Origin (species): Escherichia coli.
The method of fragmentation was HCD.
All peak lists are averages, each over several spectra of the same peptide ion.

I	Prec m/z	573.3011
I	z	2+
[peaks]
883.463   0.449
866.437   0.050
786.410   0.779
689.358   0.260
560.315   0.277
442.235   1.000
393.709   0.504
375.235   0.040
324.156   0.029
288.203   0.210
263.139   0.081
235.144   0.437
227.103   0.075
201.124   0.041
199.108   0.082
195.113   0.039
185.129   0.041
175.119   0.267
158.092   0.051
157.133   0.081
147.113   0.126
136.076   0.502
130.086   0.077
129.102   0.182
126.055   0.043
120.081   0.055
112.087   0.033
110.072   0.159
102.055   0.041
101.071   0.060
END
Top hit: YVPPEGQSLR, probability 99%
Molecular formula: C51H80N14O16 | Explained intensity: 87% | Bonds covered: 7 of 9 | From protein: Periplasmic trehalase (treA, P13482) | Protein positions: 107-116 | Taxon: Escherichia coli
Peak annotations:
- Imm-Q, 101.071
- Imm-E, 102.055
- Imm-R-NH3, 112.087
- Imm-Y, 136.076
- y1-NH3, 158.092
- y1, 175.119
- internal-PP, 195.113
- internal-PE-CO, 199.108
- internal-SL, 201.124
- internal-PE, 227.103
- a2, 235.144
- b2, 263.139
- y2, 288.203
- internal-PPE, 324.156
- y3, 375.235
- y7²⁺, 393.709
- y8²⁺, 442.235
- y5, 560.315
- y6, 689.358
- y7, 786.410
- y8-NH3, 866.437
- y8, 883.463